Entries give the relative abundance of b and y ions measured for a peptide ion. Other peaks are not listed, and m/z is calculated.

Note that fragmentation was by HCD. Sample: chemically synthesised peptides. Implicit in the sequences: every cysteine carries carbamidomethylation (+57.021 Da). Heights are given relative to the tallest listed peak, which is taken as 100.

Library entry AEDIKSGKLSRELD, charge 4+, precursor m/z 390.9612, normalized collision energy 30
134.0448 37 y1
201.0870 37 b2
247.1288 8 y2
316.1139 33 b3
366.6980 11 y6^2
415.9102 14 y11^3
430.7455 9 y7^2
454.2525 17 y12^3
459.2562 9 y8^2
497.2667 19 y13^3
502.7722 82 y9^2
532.2725 11 y4
566.8196 75 y10^2
619.3046 100 y5
623.3617 19 y11^2
680.8752 12 y12^2
714.3963 9 b13^2
732.3887 69 y6
917.5051 11 y8
1004.5371 13 y9

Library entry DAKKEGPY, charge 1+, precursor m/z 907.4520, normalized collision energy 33
182.0812 11 y1
315.1663 33 b3
443.2613 11 b4
726.3781 36 b7
792.4250 100 y7

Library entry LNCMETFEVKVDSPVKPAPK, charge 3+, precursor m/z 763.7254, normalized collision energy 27
147.1128 21 y1
228.1343 62 b2
244.1656 16 y2
388.1649 26 b3
412.2554 34 y4
583.3506 9 y11^2
632.8848 9 y12^2
697.4061 11 y13^2
770.9403 14 y14^2
821.4642 35 y15^2
823.5036 18 y8
885.9855 49 y16^2
938.5306 15 y9
951.5057 64 y17^2
1023.5054 15 b18^2
1031.5210 100 y18^2
1037.5990 10 y10

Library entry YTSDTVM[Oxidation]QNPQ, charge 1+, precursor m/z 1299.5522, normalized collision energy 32
147.0764 8 y1
244.1292 100 y2
265.1183 10 b2
358.1721 26 y3
467.1772 12 b4
486.2307 27 y4
568.2249 16 b5
633.2661 23 y5
667.2933 19 b6
732.3345 13 y6
814.3287 13 b7
942.3873 17 b8
1056.4303 19 b9

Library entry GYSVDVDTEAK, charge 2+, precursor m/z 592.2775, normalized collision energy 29
147.1128 3 y1
218.1499 10 y2
221.0921 31 b2
308.1241 26 b3
347.1925 4 y3
389.1849 12 y7^2
407.1925 1 b4
438.7191 1 y8^2
448.2402 13 y4
482.2351 1 y9^2
522.2195 2 b5
563.2672 20 y5
563.7668 1 y10^2
621.2878 1 b6
662.3356 23 y6
777.3625 100 y7
876.4309 32 y8
963.4630 72 y9

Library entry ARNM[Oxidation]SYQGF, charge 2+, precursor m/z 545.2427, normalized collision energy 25
166.0863 41 y1
223.1077 75 y2
228.1455 3 b2
288.6316 2 b5^2
342.1884 1 b3
351.1663 15 y3
370.1632 6 b6^2
434.1925 19 b7^2
462.7032 20 b8^2
489.2238 9 b4
514.2296 5 y4
576.2559 20 b5
601.2617 1 y5
739.3192 64 b6
862.3400 1 y7
867.3777 100 b7
924.3992 30 b8

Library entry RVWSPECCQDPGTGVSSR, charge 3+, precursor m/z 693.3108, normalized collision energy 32
175.1190 7 y1
262.1510 2 y2
349.1830 8 y3
378.1954 3 b6^2
380.7010 23 y8^2
442.2561 20 b3
505.2729 19 y5
529.2881 36 b4
606.3206 9 y6
659.7688 3 b10^2
663.3420 18 y7
755.3835 29 b6
760.3948 100 y8
875.4218 17 y9
915.4141 12 b7
1003.4803 7 y10
1075.4448 4 b8
1163.5110 4 y11
1318.5303 15 b10

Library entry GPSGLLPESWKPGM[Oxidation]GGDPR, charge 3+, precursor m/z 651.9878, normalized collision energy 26
155.0815 4 b2
175.1190 2 y1
242.1135 4 b3
272.1717 100 y2
299.1350 2 b4
401.6793 1 y8^2
412.2191 11 b5
465.7267 1 y9^2
525.3031 26 b6
558.7664 1 y10^2
602.2824 1 y11^2
622.3559 1 b7
666.8037 1 y12^2
715.3301 38 y13^2
727.3608 1 b14^2
751.3985 1 b8
771.8721 11 y14^2
802.3512 6 y8
828.4141 2 y15^2
838.4305 1 b9
841.8958 21 b17^2
856.9249 4 y16^2
900.4409 6 y17^2
930.4462 1 y9
1024.5098 1 b10
1152.6047 1 b11